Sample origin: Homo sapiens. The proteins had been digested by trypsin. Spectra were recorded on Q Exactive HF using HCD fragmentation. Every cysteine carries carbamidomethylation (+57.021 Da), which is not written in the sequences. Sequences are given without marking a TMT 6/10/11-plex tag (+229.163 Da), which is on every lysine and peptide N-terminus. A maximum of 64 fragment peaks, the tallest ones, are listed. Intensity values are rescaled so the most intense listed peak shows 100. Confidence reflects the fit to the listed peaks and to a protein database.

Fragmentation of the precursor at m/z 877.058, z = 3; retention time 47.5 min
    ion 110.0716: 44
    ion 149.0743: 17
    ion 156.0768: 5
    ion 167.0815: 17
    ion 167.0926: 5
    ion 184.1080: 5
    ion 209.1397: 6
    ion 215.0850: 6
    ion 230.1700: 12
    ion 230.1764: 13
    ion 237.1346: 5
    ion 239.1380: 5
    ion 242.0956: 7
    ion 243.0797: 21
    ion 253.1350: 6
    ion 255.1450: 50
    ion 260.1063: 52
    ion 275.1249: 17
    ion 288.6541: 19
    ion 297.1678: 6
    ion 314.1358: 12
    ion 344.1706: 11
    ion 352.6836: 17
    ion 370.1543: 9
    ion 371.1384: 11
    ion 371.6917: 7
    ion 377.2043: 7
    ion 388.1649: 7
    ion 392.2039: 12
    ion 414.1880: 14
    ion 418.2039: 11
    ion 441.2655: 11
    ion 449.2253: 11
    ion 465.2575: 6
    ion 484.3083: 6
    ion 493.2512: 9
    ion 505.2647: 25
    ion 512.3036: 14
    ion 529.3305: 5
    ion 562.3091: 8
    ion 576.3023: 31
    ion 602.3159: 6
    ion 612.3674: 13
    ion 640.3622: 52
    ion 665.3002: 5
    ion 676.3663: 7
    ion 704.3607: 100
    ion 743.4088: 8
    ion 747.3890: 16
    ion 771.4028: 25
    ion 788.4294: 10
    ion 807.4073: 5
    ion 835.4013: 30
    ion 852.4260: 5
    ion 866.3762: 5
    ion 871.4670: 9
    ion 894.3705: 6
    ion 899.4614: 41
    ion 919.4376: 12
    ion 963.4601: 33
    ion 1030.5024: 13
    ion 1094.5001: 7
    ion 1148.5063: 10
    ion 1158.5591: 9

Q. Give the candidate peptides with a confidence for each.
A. {"M[+15.9949]QAQMQMQMQGGDGDGGALGHHV": "99%"}

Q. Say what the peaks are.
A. 255.1450 -> y2, 392.2039 -> y3, 449.2253 -> y4, 562.3091 -> y5, 747.3890 -> y8, 919.4376 -> y10, 1148.5063 -> y13, 377.2043 -> b1, 505.2647 -> b2, 576.3023 -> b3, 704.3607 -> b4, 835.4013 -> b5, 963.4601 -> b6, 1094.5001 -> b7, 237.1346 -> y2-18, 441.2655 -> b2-64, 512.3036 -> b3-64, 640.3622 -> b4-64, 771.4028 -> b5-64, 899.4614 -> b6-64, 1030.5024 -> b7-64, 1158.5591 -> b8-64, 676.3663 -> a4, 807.4073 -> a5, 388.1649 -> QMQ internal, 110.0716 -> immonium H, 230.1700 -> cleaved tag

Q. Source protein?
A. Septin-2 (SEPTIN2, Q15019), residues 339 to 361.

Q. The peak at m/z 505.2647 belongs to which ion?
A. m/z 505.2647 is assigned as b2, that is, the first 2 residues (MQ), charge 1+.

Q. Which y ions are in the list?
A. y2, y3, y4, y5, y8, y10 and y13.

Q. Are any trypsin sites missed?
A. No site was missed.